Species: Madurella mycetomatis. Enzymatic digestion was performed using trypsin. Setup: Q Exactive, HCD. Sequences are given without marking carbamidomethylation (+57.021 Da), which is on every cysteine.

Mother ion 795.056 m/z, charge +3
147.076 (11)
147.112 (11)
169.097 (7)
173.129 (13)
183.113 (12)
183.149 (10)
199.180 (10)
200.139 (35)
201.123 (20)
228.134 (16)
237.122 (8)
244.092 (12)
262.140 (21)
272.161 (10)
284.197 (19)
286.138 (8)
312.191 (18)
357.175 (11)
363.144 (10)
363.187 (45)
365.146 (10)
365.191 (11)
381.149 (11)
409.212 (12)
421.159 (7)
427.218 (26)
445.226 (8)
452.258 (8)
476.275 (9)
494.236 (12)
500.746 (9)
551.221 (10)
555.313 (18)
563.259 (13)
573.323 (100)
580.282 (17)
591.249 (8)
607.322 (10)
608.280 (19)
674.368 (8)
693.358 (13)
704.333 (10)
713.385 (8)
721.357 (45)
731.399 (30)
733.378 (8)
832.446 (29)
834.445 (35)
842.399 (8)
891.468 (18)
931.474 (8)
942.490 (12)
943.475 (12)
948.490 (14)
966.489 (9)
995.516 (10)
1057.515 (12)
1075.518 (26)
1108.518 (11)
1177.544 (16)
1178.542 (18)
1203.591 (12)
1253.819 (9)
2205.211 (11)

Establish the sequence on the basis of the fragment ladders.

Charge 3+ and m/z 795.056 put the neutral mass of the precursor at 2382.146 Da.

y-ion ladder, read starting at the C-terminus, from H2O plus a proton (19.018):
y1 147.112: +128.094 = K
y2 262.140: +115.028 = D
y3 363.187: +101.047 = T
y4 476.275: +113.088 = L/I
y5 573.323: +97.048 = P
y6 674.368: +101.045 = T
y7 731.399: +57.031 = G
y8 832.446: +101.047 = T
y10 1075.518: +243.072 = maybe D + Q, or E + N; order not shown
The last y ion falls 1307.64 short of MH+, which corresponds to an open gap

b series, N-terminal residue first, counted from a proton (1.007):
b2 228.134: +227.127 = maybe A + R, or L/I + N, or Q + V; order not shown
b3 357.175: +129.041 = E
b5 608.280: +251.105 = maybe H + N; order not shown
b6 721.357: +113.077 = L/I
b7 834.445: +113.088 = L/I
b8 891.468: +57.023 = G
b9 948.490: +57.022 = G
b10 1108.518: +160.028 = C(+57.02)

Across the two ladders, b 1108.518 to the complement of y 1075.518: 200.12 = maybe L/I + S, or T + V; order not shown

These steps get as far as [227.127]E[251.105]LLGGC[200.12][243.072]TGTPLTDK, leaving the gaps open. Mass does not tell L from I, so L stands for either.

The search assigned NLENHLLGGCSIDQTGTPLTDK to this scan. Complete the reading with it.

NL accounts for the 227.127 gap (calc. 227.127).
NH accounts for the 251.105 gap (calc. 251.102).
SI accounts for the 200.12 gap (calc. 200.116).
DQ accounts for the 243.072 gap (calc. 243.086).
Whole peptide: calculated 2382.149 Da, measured 2382.146.

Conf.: secure
Labelled peaks: 147.112 y1, 173.129 internal-SI-28, 183.113 internal-SI-18, 200.139 a2, 201.123 internal-SI, 228.134 b2, 244.092 internal-EN, 262.140 y2, 284.197 internal-LLG, 312.191 internal-TPL, 357.175 b3, 363.187 y3, 365.191 internal-NHL, 381.149 internal-ENH, 409.212 b7-17(2+), 427.218 internal-PLTD, 476.275 y4, 494.236 internal-LENH, 555.313 y5-18, 573.323 y5, 580.282 a5, 591.249 b5-17, 608.280 b5, 674.368 y6, 704.333 b6-17, 713.385 y7-18, 721.357 b6, 731.399 y7, 832.446 y8, 834.445 b7, 891.468 b8, 931.474 b9-17, 942.490 y9-18, 943.475 y9-17, 948.490 b9, 1057.515 y10-18, 1075.518 y10, 1108.518 b10, 1177.544 b11-18, 1178.542 b11-18 iso1